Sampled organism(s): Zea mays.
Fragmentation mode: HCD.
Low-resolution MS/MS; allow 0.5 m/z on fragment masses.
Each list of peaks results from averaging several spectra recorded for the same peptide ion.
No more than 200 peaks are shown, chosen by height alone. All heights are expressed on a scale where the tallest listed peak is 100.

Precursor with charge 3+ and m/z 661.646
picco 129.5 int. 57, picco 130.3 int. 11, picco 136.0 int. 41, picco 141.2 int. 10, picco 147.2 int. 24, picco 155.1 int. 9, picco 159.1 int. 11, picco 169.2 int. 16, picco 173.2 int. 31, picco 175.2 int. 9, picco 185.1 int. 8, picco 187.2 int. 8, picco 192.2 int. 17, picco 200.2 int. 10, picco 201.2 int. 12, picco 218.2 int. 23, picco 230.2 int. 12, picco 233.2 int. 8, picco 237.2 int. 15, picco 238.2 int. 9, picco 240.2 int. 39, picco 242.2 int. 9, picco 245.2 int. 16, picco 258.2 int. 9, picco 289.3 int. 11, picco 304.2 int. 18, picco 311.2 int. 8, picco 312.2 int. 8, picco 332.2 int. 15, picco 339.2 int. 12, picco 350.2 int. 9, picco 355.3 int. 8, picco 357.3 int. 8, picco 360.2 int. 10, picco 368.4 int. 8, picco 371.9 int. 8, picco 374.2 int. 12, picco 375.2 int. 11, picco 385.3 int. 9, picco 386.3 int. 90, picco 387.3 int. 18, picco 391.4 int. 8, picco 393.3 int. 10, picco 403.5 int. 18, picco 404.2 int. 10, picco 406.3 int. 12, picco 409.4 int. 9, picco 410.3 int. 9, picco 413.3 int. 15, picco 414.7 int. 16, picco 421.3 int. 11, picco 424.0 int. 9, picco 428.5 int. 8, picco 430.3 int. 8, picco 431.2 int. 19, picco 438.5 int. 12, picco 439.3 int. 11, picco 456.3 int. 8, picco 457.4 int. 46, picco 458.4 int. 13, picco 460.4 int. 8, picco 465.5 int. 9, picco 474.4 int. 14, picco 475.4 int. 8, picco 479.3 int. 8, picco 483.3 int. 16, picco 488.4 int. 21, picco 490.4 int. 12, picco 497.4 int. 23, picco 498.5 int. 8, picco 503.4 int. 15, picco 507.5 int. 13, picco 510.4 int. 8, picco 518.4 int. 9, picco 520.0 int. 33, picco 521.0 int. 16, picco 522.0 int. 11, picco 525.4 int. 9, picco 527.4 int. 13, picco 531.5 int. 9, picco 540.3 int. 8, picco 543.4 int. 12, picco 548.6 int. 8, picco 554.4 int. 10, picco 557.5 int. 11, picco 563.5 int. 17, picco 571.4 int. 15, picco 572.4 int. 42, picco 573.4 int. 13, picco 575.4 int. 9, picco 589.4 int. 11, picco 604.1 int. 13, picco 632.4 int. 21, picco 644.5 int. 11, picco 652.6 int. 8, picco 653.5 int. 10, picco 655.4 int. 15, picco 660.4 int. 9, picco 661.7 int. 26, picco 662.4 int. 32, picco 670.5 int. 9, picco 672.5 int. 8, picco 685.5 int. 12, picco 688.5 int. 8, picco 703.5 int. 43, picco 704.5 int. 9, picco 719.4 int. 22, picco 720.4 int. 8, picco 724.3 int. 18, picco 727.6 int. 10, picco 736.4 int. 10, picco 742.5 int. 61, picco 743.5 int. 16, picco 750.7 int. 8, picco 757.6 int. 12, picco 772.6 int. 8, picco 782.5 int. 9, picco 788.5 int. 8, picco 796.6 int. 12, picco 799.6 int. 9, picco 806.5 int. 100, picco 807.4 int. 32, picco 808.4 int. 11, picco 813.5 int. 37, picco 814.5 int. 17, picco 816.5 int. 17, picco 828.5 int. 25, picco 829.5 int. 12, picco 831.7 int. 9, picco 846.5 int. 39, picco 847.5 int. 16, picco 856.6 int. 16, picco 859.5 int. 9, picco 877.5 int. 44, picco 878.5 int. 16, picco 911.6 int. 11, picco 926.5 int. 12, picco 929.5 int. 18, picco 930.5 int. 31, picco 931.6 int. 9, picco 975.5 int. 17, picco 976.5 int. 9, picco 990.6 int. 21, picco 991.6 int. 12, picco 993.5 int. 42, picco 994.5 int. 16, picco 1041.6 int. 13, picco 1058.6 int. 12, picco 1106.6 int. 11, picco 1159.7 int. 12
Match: EKPM(+15.99)SVSAM(+15.99)LASM(+15.99)DAPAAK (0.99)
Elemental formula: C81H139N21O30S3
Matched intensity: 34%
Bonds covered: 14 of 18
Stretches of unproven order: E1-K2, M4-V6, S7-A8
Ions assigned: 147.2 y1; 200.2 y2-H2O; 201.2 y2-NH3; 218.2 y2; 230.2 a2; 240.2 b2-H2O; 258.2 b2; 289.3 y3; 355.3 b3; 368.4 y4-H2O; 386.3 y4; 387.3 y4 iso1; 457.4 y5; 458.4 y5 iso1; 497.4 b9^2+; 572.4 y6; 573.4 y6 iso1; 589.4 b5 or b11^2+; 688.5 b6; 719.4 y7; 720.4 y7 iso1; 788.5 y8-H2O; 799.6 b15^2+; 806.5 y8; 807.4 y8 iso1; 828.5 b8-H2O; 846.5 b8; 847.5 b8 iso1; 877.5 y9; 878.5 y9 iso1; 990.6 y10; 991.6 y10 iso1; 993.5 b9; 994.5 b9 iso1; 1106.6 b10